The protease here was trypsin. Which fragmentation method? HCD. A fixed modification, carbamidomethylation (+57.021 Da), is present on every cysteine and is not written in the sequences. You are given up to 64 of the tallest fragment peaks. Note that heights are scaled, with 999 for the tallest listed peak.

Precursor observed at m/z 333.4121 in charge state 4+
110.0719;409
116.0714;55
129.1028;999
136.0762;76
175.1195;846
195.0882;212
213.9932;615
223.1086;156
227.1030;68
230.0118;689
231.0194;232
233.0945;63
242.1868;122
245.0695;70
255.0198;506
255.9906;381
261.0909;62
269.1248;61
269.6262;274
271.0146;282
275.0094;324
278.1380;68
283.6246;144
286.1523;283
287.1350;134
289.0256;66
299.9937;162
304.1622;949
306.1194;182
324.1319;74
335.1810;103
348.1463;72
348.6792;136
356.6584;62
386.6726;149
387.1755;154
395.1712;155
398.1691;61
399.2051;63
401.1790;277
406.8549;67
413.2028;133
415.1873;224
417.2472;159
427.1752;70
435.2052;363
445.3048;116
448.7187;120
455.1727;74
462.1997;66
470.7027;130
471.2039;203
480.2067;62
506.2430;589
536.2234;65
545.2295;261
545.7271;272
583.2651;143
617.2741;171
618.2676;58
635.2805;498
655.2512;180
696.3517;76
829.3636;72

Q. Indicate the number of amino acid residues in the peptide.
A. Number of residues: 11.

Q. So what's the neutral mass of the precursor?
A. 1329.619 Da, calculated as (m/z − 1.00728) × 4.

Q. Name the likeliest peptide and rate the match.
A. LKMEGHEAMER (99%)

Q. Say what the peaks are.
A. 175.1195 is y1, 304.1622 is y2, 435.2052 is y3, 506.2430 is y4, 635.2805 is y5, 386.6726 is y6++, 829.3636 is y7, 415.1873 is y7++, 545.2295 is y9++, 242.1868 is b2, 696.3517 is b6, 348.6792 is b6++, 413.2028 is b7++, 448.7187 is b8++, 286.1523 is y2-H2O, 287.1350 is y2-NH3, 617.2741 is y5-H2O, 470.7027 is y8-H2O++, 536.2234 is y9-H2O++, 195.0882 is int GH, 233.0945 is int ME-CO, 261.0909 is int ME, 306.1194 is int EGH-H2O, 324.1319 is int EGH, 395.1712 is int GHEA, 455.1727 is int MEGH, 110.0719 is Imm-H, 545.7271 is y9++ iso1

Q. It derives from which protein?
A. Transcriptional repressor p66-beta (GATAD2B, Q8WXI9), residues 32 to 42.

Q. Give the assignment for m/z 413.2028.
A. It is b7++ at m/z 413.2028: the first 7 residues (LKMEGHE), charge 2+.

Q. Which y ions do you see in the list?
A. y1, y2, y3, y4, y5, y6, y7 and y9.

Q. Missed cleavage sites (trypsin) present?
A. Cleavage was missed after K2, for a total of 1.